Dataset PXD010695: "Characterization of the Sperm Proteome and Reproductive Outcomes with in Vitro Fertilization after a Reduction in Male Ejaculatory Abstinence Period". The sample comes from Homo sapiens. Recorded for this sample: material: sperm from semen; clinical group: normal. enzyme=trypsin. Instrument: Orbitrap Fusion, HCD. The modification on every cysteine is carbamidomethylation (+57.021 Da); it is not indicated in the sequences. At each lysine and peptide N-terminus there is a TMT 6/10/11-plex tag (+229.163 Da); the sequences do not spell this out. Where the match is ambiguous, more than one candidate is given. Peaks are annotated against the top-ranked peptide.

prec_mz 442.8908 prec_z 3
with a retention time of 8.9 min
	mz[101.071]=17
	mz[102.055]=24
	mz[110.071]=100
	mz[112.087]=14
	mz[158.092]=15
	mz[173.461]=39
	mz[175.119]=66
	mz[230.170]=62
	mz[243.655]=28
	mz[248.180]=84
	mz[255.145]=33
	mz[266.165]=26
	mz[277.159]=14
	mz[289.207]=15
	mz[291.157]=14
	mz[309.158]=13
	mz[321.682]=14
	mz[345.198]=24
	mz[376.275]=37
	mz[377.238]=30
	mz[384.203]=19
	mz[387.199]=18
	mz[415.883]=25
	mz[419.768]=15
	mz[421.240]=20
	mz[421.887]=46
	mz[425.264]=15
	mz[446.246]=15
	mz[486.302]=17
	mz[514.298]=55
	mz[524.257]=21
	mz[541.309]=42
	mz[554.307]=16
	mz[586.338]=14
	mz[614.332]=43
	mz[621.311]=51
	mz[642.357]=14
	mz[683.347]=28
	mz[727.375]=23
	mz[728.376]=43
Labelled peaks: immonium Q at 101.07, immonium E at 102.06, immonium H at 110.07, immonium R-NH3 at 112.09, y1-NH3 at 158.09, y1 at 175.12, whole tag at 230.17, b3^2 at 321.68, b1 at 377.24, y3-CH4SO at 387.20, a2 at 486.30, b2 at 514.30, y4-CH4SO at 524.26, y5-CH4SO at 621.31, b3 at 642.36
Candidate: FHQPHM(+15.99)ER - 0.98
Modifications: oxidation on M6; Calculated mass: 1325.6502 Da; Precursor mass error: +0.3 ppm; Matched intensity: 43%; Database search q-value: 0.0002; Protein match: Kelch-like protein 10 (KLHL10, Q6JEL2); Location: 12-19; Taxon: Homo sapiens; Observed mass: 1325.651 Da; Stretches of unproven order: P4-E7